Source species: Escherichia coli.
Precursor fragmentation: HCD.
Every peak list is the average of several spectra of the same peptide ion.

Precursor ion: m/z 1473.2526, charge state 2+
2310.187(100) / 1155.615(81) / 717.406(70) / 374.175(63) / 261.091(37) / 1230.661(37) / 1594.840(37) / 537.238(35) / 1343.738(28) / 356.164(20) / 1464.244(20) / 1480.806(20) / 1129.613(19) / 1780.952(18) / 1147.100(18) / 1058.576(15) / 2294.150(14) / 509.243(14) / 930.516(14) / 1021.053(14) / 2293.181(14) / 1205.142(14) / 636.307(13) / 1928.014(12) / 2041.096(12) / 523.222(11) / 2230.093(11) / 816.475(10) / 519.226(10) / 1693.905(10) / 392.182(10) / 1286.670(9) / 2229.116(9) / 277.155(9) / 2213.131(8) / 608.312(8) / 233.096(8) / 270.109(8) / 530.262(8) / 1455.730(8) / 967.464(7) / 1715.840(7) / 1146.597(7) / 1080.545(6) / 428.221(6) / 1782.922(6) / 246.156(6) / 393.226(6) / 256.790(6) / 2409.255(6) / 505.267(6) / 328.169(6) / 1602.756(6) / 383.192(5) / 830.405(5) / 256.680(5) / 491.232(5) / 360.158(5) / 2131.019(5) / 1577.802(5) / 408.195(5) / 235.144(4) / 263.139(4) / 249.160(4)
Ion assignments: 233.096 is a2, 235.144 is internal YV-CO, 246.156 is y2, 249.160 is internal IY-CO, 261.091 is b2, 263.139 is internal YV, 270.109 is internal PGD, 277.155 is internal IY, 356.164 is b3-H2O, 374.175 is b3, 383.192 is internal PGDL, 393.226 is y3, 408.195 is internal MIY, 509.243 is a4, 519.226 is b4-H2O, 530.262 is internal PGDLF, 537.238 is b4, 608.312 is a5, 636.307 is b5, 717.406 is y6, 816.475 is y7, 930.516 is y8, 1021.053 is y18++, 1058.576 is y9, 1129.613 is y10, 1146.597 is y21-H2O++, 1147.100 is y21-NH3++, 1155.615 is y21++, 1205.142 is y22++, 1230.661 is y11, 1286.670 is y23++, 1343.738 is y12, 1464.244 is p-H2O++, 1480.806 is y13, 1577.802 is y14-NH3, 1594.840 is y14, 1602.756 is b14, 1693.905 is y15, 1715.840 is b15, 1780.952 is y16, 1928.014 is y17, 2041.096 is y18, 2213.131 is y20, 2229.116 is b20, 2230.093 is b20 13C, 2293.181 is y21-NH3, 2294.150 is y21-NH3 13C, 2310.187 is y21, 2409.255 is y22
Putative peptide: EMIYVPGDLFSVNHLTAQNVPNLFAR (near certain, 99%)
Mods: none; Chemical formula: C134H205N35O38S; Calculated mass: 2944.4905 Da; Protein: Phosphatidylserine decarboxylase proenzyme (psd, P0A8K1); Organism: Escherichia coli